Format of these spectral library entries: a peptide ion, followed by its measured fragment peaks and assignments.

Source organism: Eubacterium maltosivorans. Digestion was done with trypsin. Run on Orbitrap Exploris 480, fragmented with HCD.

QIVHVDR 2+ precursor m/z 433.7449
104.066 19
110.071 26 imm(H)
137.488 20
164.678 18
175.119 46 y1
196.144 33
214.155 37 a2
224.141 24 b2-H2O
263.642 34 y4++
313.177 21 y5++
345.533 19
389.215 58 y3
424.741 60 p-H2O++
425.234 70 p-NH3++
509.243 23 y4-NH3
526.274 84 y4
625.340 100 y5
810.902 20
905.329 22
How sure: 98%

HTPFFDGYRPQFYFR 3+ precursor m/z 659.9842
110.071 45 imm(H)
120.080 5 imm(F)
136.076 3 imm(Y)
138.063 3
147.112 2
166.097 13
175.119 6 y1
183.149 3
194.092 4
195.087 14
211.118 9 a2
211.141 3
217.133 3 int PF-CO
228.039 2
239.113 38 b2
245.128 3 int PF
252.045 2
450.706 2
486.630 2
573.863 4
617.309 39 y9++
653.980 29 p-H2O+++
654.314 38 p-NH3+++
675.330 3
748.358 4 y11++
821.889 9 y12++
857.426 7 y6
861.909 6 y13-NH3++
862.391 3
870.422 81 y13++
870.920 100 y13++ isotope
884.484 4
899.451 3
899.933 3
920.936 10 y14++
925.939 17
How sure: 99%

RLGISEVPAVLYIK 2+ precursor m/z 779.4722
129.102 31 y1-H2O
130.086 12 y1-NH3
135.370 10
136.076 72 imm(Y)
147.113 41 y1
260.197 41 y2
308.357 11
386.532 11
413.431 10
423.260 25 y3
426.751 13 b8++
462.268 14 b9++
507.025 14
511.802 78 b10++
536.344 20 y4
556.173 11
568.347 34 b11++
569.379 13
650.384 13
701.380 14
755.446 31 b7
770.956 24 p-NH3++
771.477 13
803.497 15 y7
897.502 13
917.576 15
923.537 38 b9
994.609 16 a10
1022.602 95 b10
1023.588 23
1107.671 20
1135.674 100 b11
1270.748 13 y12-H2O
1298.739 62 b12
1383.880 13
1411.851 22 b13
How sure: 99%